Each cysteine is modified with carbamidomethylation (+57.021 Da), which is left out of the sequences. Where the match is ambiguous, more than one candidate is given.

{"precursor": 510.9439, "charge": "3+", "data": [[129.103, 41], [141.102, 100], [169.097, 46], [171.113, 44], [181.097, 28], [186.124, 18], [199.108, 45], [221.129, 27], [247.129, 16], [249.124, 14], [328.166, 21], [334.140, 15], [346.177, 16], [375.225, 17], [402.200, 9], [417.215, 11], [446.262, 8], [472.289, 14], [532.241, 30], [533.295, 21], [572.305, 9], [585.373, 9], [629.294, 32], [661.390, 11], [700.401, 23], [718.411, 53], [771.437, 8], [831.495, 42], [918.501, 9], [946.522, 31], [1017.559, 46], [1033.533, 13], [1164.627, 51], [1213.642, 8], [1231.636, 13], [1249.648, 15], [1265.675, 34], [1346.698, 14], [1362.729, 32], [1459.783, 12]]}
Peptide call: APPTFADLGKSAKDL
Probability: 99%
Chemical formula: C69H111N17O22
Precursor mass error: +0.6 ppm
Share of listed intensity explained: 85%
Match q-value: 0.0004
Observed mass: 1529.810 Da
Residues the ladder does not order: D14-L15
Peak labels: 141.102 [a2+] | 169.097 [b2+] | 171.113 [LG internal] | 181.097 [PT-H2O internal] | 186.124 [GK internal] | 199.108 [PT internal] | 221.129 [TF-CO internal] | 247.129 [y2+] | 249.124 [TF internal] | 328.166 [PTF-H2O internal] | 334.140 [FAD internal] | 346.177 [PTF internal] | 375.225 [y3+] | 402.200 [SAKD internal] | 417.215 [PTFA internal] | 446.262 [y4+] | 532.241 [PTFAD internal] | 533.295 [y5+] | 629.294 [PPTFAD internal] | 661.390 [y6+] | 700.401 [y7-H2O+] | 718.411 [y7+] | 831.495 [y8+] | 946.522 [y9+] | 1017.559 [y10+] | 1164.627 [y11+] | 1265.675 [y12+] | 1362.729 [y13+] | 1459.783 [y14+]

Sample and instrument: The sample was obtained from Caenorhabditis elegans. Conditions of this sample: strain: syp-4::ha(ie29); gfp::cosa-1(meIs8); genotype: HA-tagged SYP-4, GFP-tagged COSA-1; material: meiotic nuclei from germline; time: young adult (48 hours after L1); medium: peptone-enriched nematode growth medium with E. coli OP50; treatment: bait: anti-HA antibody (SYP-4::HA); extract: anti-HA immunoprecipitation, in-gel digestion. Digestion enzyme: chymotrypsin.